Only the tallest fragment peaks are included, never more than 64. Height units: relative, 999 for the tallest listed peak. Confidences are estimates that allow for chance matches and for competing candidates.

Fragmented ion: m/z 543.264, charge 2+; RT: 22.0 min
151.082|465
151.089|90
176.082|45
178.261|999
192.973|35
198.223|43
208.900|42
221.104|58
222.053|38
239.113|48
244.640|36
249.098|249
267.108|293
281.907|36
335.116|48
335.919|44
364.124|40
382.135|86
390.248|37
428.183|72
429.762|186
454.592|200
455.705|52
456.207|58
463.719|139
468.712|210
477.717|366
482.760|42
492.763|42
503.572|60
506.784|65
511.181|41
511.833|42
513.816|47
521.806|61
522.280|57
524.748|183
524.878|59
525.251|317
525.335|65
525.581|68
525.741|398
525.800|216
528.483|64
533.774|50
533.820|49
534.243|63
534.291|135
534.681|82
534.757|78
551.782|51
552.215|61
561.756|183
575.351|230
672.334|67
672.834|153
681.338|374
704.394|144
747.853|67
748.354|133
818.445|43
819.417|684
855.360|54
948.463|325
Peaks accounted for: 575.35 y5 | 704.39 y6 | 819.42 y7 | 948.46 y8 | 267.11 b2 | 382.14 b3 | 511.18 b4 | 855.36 b7 | 428.18 b7^2+ | 477.72 b8^2+ | 249.10 b2-H2O | 364.12 b3-H2O | 468.71 b8-H2O^2+ | 239.11 a2 | 534.76 precursor-NH3^2+
Interpretation: HEDESRTVL
Confidence: 0.99
Lower-ranked matches: none
Modifications: none; Molecular formula: C44H72N14O18; Calculated monoisotopic mass: 1084.5149 Da; Cleavages seen: 6 of 8; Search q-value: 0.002; Protein match: Megakaryocyte and platelet inhibitory receptor G6b (MPIG6B, O95866); Taxon: Homo sapiens; Precursor neutral mass: 1084.513 Da; Stretches of unproven order: S5-T7

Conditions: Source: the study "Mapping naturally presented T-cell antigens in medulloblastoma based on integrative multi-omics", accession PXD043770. Taxonomy: Homo sapiens. Experimental condition: material: brain tumor tissue; clinical group: medulloblastoma; extract: HLA class I immunoprecipitation (W6/32). No enzymatic digestion preceded the measurement of these peptides. The mass spectrometer used was Orbitrap Fusion Lumos, with CID as the fragmentation method.